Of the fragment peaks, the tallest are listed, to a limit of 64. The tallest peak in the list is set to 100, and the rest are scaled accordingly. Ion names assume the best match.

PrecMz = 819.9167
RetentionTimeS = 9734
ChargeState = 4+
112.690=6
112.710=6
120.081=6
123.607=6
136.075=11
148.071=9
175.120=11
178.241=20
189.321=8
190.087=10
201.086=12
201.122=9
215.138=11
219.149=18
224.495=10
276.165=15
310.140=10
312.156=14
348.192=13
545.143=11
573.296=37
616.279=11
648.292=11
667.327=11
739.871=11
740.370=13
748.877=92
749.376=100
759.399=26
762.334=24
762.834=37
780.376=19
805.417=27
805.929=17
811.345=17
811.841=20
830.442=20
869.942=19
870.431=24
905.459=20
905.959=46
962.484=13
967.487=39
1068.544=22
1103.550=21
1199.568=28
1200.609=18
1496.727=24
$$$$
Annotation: {"immonium F": 120.081, "immonium Y": 136.075, "y1": 175.120, "int(AE)": 201.086, "int(SL)": 201.122, "int(TL)": 215.138, "a2": 219.149, "y2": 276.165, "b3": 348.192, "y5": 573.296, "y14-H2O 2+": 739.871, "y14-NH3 2+": 740.370, "y14 2+": 748.877, "y14 2+ isotope": 749.376, "y7": 759.399, "y15 2+": 805.417, "y8": 830.442, "y16 2+": 869.942, "y17 2+": 905.459, "y9": 967.487, "y10": 1068.544, "y11": 1199.568, "y14": 1496.727}
Top candidate: VFTLAESLGGYESLAELPSIMTHASVPAETR
Posterior probability: 90%
Precursor mass error: -0.2 ppm | Intensity explained: 60% | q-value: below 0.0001 | Order not fixed by the main ion series: V1-T3, L4-L14, P18-I20, S25-V26, P27-E29

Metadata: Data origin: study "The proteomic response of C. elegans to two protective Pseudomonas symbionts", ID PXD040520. The sample derives from Caenorhabditis elegans. About 1,500 worms per replicate were lysed with SDS/guanidinium buffer, sonicated with glass beads, reduced, alkylated and digested by SP3. Label-free DDA HCD nanoLC-MS/MS used a 2 h gradient on a 50 cm C18 column with an Orbitrap Fusion Lumos. Conditions of this sample: material: whole body; genotype: wild type; treatment: Pseudomonas lurida MYb11; time: 12 h post L4 (young adult); medium: peptone-free medium plates. Proteins were proteolysed with trypsin. Spectra from Orbitrap Fusion Lumos, fragmentation method HCD.